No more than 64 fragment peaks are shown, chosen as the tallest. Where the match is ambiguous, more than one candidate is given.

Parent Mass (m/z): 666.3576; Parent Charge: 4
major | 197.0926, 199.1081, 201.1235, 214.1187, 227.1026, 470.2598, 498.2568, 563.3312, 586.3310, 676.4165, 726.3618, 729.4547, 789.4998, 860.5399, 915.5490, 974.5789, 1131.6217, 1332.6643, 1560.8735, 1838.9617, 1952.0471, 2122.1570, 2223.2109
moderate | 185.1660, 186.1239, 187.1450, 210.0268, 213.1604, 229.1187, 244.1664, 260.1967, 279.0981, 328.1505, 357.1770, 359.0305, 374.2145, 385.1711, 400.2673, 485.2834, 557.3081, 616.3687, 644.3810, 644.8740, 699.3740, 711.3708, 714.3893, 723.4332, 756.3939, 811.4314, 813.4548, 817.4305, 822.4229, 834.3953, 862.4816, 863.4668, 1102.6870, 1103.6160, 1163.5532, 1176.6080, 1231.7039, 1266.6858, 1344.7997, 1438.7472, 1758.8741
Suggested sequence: VNPETGIIDYDTLEKNAILYRPK
Conf.: near certain, 99%
Mods: none; Calculated mass: 2661.4014 Da; Share of listed intensity explained: 63%; Bonds covered: 18 of 22; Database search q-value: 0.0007; Species: Saccharomyces cerevisiae; Order not shown by the fragments: V1-N2, P3-E4, G6-I7, P22-K23
Annotated peaks: [(244.1664, "y2"), (400.2673, "y3"), (563.3312, "y4"), (676.4165, "y5"), (789.4998, "y6"), (860.5399, "y7"), (974.5789, "y8"), (1102.6870, "y9"), (1231.7039, "y10"), (616.3687, "y10 2+"), (1344.7997, "y11"), (723.4332, "y12 2+"), (1560.8735, "y13"), (862.4816, "y14 2+"), (1838.9617, "y15"), (1952.0471, "y16"), (2122.1570, "y18"), (2223.2109, "y19"), (214.1187, "b2"), (711.3708, "b7"), (197.0926, "b2-NH3"), (186.1239, "a2"), (199.1081, "int. PE-CO"), (201.1235, "int. ID-CO"), (227.1026, "int. PE"), (229.1187, "int. ID"), (279.0981, "int. DY"), (328.1505, "int. PET"), (385.1711, "int. PETG"), (498.2568, "int. PETGI")]

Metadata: Species listed for the study: Chlamydomonas reinhardtii and Saccharomyces cerevisiae. Recorded for this sample: material: cell lysate; medium: full medium with 2% glucose; extract: GFP-Trap co-immunoprecipitation, on-bead tryptic digest. Proteins were proteolysed with trypsin. Which instrument? Q Exactive HF. The software merged each recognised isotope cluster into one peak at charge 1.